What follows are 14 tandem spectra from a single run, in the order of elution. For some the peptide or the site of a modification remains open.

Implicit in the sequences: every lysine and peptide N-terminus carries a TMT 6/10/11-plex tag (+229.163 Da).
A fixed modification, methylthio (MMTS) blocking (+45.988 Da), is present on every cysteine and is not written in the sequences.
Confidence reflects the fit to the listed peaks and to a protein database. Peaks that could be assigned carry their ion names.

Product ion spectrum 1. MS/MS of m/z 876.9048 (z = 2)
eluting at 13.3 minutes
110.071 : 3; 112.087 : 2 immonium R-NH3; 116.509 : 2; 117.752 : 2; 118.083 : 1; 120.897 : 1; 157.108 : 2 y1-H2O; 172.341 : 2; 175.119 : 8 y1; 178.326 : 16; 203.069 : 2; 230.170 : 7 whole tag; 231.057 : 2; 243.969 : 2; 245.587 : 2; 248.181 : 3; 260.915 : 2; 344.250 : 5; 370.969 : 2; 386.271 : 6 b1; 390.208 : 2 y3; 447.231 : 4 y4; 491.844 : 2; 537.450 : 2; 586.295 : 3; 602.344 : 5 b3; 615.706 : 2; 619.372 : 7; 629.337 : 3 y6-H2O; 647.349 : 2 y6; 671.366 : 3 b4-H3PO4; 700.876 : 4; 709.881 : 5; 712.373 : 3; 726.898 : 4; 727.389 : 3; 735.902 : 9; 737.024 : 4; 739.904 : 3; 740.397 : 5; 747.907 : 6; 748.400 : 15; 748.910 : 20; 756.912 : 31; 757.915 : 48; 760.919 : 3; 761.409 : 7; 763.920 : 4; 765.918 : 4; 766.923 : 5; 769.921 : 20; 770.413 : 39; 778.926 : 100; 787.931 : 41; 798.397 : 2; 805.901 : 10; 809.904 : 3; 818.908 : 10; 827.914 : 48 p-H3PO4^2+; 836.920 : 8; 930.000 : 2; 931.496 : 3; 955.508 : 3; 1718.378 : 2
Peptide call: RSES[Phospho]RT[Phospho]SLGSQR (confidence 55%); else RSES[Phospho]RTS[Phospho]LGSQR (confidence 15%); else RSESRT[Phospho]S[Phospho]LGSQR (confidence 5%); else RS[Phospho]ESRT[Phospho]SLGSQR (confidence 5%); else something unlisted (confidence 20%)
Same sequence; the site is what is uncertain.

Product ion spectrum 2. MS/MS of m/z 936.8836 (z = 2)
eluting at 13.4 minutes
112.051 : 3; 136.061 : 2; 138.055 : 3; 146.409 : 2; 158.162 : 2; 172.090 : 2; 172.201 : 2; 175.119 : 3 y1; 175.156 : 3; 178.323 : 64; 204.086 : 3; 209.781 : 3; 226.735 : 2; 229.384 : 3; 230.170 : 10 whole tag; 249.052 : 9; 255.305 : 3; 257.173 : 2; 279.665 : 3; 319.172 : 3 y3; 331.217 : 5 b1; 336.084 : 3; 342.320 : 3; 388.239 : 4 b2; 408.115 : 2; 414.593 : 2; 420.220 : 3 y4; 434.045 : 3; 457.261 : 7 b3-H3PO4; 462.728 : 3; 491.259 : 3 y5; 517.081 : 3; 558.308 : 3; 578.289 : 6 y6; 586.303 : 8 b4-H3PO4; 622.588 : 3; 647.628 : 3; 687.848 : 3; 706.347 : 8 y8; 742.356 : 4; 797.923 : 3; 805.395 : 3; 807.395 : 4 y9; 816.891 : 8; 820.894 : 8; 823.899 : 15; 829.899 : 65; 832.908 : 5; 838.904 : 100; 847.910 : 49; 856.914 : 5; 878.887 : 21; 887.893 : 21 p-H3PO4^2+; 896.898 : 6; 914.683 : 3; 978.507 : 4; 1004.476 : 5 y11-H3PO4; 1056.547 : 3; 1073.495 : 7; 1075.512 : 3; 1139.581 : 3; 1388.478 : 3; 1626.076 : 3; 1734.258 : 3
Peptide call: TGS[Phospho]ESS[Phospho]QTGASATSGR (confidence 65%); else TGS[Phospho]ES[Phospho]SQTGASATSGR (confidence 15%); else TGSES[Phospho]S[Phospho]QTGASATSGR (confidence 5%)
Same sequence; the site is what is uncertain.

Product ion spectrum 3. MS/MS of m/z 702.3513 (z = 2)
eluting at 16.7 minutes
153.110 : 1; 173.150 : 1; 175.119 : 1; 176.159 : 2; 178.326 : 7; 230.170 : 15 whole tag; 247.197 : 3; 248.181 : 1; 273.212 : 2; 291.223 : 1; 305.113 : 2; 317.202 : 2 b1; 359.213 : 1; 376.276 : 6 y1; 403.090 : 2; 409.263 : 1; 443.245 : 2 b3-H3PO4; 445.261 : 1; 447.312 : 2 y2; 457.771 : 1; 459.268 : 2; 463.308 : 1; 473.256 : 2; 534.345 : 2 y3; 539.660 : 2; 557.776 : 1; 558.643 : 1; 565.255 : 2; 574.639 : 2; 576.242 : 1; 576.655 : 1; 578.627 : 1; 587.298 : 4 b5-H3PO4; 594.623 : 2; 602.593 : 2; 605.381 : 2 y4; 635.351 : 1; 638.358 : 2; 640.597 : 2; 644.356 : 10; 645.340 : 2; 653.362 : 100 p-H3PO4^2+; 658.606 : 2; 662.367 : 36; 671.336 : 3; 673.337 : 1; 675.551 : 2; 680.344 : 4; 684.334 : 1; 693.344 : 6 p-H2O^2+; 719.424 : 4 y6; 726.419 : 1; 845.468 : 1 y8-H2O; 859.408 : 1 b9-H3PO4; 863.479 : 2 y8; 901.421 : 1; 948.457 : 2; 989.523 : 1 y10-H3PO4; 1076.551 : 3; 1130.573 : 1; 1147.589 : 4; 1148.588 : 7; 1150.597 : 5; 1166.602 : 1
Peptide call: SGS[Phospho]GSGGASAK (confidence 85%); else SGSGS[Phospho]GGASAK (confidence 10%)
Same sequence; the site is what is uncertain.

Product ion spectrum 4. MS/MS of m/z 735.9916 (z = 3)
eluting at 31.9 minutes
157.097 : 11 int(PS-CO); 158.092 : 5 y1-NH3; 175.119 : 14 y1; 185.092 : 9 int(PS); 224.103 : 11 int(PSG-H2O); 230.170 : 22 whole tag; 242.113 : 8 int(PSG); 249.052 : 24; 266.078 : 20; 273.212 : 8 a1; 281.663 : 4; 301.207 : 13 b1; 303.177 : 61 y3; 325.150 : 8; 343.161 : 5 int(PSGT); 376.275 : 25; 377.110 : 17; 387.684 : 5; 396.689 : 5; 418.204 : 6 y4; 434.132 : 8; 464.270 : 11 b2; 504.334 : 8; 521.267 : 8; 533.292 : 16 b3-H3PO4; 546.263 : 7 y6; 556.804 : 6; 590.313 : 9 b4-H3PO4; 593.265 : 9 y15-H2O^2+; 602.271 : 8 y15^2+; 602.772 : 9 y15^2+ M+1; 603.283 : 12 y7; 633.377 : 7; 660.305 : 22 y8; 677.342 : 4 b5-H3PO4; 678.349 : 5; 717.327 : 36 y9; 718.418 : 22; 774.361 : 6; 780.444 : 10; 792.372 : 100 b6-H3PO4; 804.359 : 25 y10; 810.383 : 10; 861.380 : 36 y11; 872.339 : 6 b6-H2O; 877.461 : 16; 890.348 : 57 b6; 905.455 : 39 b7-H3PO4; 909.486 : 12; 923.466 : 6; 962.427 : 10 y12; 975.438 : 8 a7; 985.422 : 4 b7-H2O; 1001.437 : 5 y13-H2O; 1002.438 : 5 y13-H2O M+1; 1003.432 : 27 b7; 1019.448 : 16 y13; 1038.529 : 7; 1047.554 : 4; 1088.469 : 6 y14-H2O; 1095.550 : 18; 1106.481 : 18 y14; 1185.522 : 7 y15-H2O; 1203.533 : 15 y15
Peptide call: AYS[Phospho]GSDLPSGTGSGGGGADGAR (confidence 95%)

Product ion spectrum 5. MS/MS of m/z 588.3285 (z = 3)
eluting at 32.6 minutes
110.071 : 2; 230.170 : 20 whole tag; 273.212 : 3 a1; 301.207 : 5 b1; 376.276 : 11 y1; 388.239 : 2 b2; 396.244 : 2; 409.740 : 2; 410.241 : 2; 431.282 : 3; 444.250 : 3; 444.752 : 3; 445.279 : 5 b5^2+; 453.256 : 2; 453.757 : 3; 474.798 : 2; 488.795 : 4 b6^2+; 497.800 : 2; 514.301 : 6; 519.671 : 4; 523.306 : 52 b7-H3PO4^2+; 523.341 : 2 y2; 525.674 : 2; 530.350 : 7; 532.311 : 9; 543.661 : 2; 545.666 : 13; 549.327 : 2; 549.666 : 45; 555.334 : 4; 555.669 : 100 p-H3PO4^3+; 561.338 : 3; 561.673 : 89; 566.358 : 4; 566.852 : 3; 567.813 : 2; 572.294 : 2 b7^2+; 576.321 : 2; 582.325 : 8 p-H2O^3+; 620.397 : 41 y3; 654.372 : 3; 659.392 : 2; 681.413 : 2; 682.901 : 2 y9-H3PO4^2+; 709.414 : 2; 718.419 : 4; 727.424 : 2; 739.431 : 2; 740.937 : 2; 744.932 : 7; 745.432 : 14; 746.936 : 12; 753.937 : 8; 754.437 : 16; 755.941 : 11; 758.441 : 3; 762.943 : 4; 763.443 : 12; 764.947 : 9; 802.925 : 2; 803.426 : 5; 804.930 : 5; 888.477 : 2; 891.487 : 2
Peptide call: ASSGKSS[Phospho]PFK (confidence 98%)

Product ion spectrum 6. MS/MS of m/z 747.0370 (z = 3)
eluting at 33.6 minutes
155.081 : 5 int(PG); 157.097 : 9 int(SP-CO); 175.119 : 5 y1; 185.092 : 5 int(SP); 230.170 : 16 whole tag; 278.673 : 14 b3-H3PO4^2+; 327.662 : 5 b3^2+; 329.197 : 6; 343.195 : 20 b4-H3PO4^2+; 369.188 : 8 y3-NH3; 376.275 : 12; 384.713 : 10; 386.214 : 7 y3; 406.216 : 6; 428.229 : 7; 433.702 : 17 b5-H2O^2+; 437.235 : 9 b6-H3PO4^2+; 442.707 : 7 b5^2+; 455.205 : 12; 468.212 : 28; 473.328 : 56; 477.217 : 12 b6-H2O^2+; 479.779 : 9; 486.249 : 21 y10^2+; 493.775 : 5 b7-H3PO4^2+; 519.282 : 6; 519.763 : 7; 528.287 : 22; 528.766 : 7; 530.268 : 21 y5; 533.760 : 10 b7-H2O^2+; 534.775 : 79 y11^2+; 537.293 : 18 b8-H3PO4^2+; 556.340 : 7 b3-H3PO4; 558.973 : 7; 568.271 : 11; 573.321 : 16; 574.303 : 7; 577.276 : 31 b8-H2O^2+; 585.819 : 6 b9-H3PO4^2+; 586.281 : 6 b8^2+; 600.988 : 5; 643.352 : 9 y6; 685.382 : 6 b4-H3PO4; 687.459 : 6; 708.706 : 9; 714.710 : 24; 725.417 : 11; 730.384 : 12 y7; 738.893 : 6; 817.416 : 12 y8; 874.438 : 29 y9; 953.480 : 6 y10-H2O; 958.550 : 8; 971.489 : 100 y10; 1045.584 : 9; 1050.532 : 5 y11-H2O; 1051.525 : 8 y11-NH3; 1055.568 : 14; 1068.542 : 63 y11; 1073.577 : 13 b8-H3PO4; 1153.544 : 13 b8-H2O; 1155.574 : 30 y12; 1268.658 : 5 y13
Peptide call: RTS[Phospho]ETSISPPGSSIGSPNR (confidence 80%); else RT[Phospho]SETSISPPGSSIGSPNR (confidence 20%)
Same sequence; the site is what is uncertain.

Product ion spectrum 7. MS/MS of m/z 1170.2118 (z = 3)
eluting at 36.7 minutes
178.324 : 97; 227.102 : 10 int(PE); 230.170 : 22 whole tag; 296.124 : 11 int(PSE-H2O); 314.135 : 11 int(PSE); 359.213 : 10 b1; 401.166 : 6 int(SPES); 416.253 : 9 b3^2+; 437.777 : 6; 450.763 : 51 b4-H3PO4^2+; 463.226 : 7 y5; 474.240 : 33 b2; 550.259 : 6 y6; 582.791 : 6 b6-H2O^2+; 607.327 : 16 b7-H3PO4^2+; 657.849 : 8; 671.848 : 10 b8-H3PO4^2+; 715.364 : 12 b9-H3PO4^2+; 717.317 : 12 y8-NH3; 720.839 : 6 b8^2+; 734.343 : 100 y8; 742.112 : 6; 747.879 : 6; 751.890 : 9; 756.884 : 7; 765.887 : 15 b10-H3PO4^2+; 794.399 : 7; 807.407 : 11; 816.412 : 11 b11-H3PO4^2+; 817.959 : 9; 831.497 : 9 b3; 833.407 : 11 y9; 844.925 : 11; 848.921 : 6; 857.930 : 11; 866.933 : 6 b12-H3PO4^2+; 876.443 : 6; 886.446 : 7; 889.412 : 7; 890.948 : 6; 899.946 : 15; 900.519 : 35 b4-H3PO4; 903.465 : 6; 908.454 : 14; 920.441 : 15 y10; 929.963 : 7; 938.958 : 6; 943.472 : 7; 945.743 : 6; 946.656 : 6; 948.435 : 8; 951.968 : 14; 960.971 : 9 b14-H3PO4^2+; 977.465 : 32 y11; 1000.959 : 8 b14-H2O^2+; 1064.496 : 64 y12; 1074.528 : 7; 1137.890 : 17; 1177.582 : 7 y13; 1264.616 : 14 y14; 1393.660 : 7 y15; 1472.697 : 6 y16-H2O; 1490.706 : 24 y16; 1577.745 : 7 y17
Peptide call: EDKS[Phospho]PSEESTTTTSPESISGSVPSSGSSGR (confidence 98%)

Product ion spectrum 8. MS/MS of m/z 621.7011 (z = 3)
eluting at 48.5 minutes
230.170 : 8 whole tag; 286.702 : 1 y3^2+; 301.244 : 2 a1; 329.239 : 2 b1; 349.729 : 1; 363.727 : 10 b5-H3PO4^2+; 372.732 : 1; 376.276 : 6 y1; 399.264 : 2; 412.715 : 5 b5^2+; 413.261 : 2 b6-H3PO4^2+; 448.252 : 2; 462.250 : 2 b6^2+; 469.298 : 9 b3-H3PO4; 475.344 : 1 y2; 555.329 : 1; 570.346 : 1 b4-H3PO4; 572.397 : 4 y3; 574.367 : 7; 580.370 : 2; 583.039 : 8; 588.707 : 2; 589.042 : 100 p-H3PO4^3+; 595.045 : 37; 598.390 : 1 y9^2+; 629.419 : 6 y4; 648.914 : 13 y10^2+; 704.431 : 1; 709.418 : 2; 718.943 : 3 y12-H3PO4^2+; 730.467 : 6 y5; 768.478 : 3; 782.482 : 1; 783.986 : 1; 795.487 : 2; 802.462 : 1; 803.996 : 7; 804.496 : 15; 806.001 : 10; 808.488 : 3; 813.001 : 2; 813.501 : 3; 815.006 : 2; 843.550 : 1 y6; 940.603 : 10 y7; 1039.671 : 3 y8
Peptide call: VGT[Phospho]TRVPLTGPVK (confidence 95%)

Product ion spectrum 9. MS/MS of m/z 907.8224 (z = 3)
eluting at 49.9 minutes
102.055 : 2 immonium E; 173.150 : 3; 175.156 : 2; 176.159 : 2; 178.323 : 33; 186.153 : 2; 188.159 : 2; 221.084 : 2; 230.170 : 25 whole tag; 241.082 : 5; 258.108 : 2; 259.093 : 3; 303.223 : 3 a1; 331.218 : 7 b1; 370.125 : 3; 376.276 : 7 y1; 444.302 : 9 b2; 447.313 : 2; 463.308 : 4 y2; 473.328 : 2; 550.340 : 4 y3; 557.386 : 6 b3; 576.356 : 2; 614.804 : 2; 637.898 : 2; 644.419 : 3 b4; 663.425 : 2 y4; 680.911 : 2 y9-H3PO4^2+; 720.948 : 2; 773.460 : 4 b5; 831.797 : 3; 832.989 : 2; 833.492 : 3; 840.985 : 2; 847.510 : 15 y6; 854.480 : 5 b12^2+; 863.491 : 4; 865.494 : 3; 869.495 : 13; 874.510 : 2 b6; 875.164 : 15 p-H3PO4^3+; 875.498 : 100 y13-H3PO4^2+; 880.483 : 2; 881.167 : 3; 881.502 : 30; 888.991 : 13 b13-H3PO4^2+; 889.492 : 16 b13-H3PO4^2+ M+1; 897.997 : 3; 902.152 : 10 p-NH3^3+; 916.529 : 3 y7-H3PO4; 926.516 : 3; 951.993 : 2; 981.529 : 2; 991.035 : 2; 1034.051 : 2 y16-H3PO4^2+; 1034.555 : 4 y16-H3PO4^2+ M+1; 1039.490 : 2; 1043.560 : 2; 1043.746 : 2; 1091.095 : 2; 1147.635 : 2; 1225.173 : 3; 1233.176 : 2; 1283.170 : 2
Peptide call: TLLSETSSQSSKS[Phospho]PSLSSK (confidence 98%)

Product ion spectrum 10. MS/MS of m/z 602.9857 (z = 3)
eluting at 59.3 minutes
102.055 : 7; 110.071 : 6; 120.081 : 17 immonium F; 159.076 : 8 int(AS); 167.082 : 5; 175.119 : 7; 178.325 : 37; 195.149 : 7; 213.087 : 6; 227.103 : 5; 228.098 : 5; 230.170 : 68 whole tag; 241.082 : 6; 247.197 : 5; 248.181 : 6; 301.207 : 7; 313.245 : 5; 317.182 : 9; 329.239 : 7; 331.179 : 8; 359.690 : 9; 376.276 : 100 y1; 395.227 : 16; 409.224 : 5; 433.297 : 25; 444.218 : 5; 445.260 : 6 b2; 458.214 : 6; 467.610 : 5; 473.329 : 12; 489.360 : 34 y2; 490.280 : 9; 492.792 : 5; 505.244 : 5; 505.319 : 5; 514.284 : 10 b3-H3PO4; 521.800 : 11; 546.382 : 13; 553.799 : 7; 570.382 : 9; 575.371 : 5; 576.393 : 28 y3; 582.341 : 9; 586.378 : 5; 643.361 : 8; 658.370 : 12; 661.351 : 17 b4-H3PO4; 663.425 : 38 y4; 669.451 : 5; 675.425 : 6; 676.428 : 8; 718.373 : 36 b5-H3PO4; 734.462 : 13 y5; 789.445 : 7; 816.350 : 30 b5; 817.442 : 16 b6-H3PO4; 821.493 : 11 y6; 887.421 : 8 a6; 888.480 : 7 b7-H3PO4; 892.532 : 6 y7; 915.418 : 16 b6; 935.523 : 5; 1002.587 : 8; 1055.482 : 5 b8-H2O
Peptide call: SQS[Phospho]FGVASASSIK (confidence 95%)

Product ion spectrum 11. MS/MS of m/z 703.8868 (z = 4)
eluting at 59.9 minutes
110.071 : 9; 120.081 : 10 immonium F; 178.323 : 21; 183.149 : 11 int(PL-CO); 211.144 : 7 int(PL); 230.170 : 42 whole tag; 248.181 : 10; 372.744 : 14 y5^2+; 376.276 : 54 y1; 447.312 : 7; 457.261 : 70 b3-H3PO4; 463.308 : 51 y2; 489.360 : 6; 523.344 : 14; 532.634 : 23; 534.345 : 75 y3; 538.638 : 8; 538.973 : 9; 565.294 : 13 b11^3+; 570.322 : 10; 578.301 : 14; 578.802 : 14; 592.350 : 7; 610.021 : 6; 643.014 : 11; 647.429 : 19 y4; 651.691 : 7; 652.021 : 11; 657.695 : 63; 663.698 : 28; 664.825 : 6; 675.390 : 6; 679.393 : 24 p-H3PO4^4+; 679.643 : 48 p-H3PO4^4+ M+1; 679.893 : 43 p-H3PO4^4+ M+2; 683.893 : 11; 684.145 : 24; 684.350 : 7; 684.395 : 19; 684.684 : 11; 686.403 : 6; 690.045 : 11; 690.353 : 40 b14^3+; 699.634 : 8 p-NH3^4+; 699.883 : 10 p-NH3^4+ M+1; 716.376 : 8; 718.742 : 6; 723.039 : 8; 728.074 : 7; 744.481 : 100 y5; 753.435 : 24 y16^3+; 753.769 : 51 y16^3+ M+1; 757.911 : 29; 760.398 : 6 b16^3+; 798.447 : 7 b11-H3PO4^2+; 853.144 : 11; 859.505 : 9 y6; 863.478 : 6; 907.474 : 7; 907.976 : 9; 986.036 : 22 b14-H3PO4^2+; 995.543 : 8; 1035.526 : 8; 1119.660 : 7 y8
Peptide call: SAS[Phospho]PSQKRPTDFIDPLASK (confidence 75%); else S[Phospho]ASPSQKRPTDFIDPLASK (confidence 10%); else something unlisted (confidence 15%)
Same sequence; the site is what is uncertain.

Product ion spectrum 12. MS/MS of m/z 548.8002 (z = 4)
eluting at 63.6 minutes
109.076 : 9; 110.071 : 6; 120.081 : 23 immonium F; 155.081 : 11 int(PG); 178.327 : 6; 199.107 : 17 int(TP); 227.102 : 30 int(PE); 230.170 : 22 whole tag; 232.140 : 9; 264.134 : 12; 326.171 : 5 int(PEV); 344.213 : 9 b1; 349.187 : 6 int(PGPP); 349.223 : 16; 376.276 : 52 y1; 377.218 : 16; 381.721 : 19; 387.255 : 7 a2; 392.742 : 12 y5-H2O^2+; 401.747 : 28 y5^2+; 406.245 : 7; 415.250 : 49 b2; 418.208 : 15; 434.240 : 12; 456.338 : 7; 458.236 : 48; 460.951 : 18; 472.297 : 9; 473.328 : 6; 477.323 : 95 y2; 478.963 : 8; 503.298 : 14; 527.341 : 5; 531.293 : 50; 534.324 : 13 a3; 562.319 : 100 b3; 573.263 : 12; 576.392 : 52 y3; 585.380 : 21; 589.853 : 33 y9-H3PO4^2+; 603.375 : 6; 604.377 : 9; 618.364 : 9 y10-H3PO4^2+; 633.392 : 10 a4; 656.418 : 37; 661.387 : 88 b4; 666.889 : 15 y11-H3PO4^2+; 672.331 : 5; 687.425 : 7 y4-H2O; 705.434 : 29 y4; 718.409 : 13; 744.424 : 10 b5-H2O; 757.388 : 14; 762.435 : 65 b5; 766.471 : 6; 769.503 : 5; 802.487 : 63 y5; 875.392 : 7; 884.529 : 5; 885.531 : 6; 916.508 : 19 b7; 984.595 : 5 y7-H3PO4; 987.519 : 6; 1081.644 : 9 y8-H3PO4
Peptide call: NAFVTPGPPS[Phospho]IPEVTK (confidence 99%)
Another precursor seems to contribute: ELLALDSVDPEGR [z=3] - 232.140 = y2, 458.236 = y4, 472.297 = b2, 573.263 = y5, 585.380 = b3, 656.418 = b4, 672.331 = y6, 769.503 = b5, 884.529 = b6

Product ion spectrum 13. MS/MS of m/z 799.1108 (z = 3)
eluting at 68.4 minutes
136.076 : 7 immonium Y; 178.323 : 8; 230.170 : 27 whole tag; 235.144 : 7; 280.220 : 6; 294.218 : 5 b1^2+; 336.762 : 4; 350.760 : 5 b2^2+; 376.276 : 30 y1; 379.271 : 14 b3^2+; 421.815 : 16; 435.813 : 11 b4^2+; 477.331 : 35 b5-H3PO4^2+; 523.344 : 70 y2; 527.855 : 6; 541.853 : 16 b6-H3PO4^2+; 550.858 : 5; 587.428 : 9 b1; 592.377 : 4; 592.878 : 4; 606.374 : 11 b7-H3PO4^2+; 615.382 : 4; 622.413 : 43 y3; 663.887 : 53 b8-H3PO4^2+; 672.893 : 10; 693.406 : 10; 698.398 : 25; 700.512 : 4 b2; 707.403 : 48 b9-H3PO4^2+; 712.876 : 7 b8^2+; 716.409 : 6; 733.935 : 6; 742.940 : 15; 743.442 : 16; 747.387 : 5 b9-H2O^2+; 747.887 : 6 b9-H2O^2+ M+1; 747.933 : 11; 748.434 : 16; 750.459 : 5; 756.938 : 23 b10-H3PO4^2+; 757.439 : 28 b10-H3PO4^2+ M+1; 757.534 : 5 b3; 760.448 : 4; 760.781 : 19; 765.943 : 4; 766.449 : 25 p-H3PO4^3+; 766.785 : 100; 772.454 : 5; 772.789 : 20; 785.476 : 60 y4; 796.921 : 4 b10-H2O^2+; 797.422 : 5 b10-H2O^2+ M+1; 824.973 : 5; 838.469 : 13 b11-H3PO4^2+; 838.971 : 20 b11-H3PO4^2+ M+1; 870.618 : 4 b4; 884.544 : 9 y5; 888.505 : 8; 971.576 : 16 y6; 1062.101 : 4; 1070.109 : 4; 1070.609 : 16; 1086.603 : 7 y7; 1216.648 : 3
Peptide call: KLGLT[Phospho]EEDSVYVFK (confidence 99%)

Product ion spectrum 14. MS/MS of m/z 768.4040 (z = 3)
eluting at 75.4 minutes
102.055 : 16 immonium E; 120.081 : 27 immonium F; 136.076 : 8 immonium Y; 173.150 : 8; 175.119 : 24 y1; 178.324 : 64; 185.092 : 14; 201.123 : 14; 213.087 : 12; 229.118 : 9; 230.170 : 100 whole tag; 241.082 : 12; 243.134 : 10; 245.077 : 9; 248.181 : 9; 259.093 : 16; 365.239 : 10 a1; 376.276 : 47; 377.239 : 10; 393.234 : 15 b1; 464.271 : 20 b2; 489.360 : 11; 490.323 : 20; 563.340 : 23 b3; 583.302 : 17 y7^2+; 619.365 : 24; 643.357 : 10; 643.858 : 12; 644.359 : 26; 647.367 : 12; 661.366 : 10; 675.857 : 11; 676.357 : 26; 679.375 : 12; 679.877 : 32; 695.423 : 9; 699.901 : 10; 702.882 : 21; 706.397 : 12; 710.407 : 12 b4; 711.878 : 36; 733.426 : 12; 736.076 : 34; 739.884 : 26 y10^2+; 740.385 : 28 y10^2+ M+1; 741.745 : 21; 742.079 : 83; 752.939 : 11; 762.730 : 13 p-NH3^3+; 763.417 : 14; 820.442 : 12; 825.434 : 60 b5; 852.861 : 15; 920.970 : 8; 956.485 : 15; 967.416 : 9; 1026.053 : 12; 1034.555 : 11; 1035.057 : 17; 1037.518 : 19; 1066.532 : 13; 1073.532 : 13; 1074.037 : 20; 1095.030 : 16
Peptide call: YAVFDLAEGKSY[Phospho]VFR (confidence 80%); else YAVFDLAEGKS[Phospho]YVFR (confidence 15%)
Same sequence; the site is what is uncertain.

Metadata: Sample from Mus musculus. The protease used was trypsin. Spectra were acquired on Orbitrap Fusion Lumos.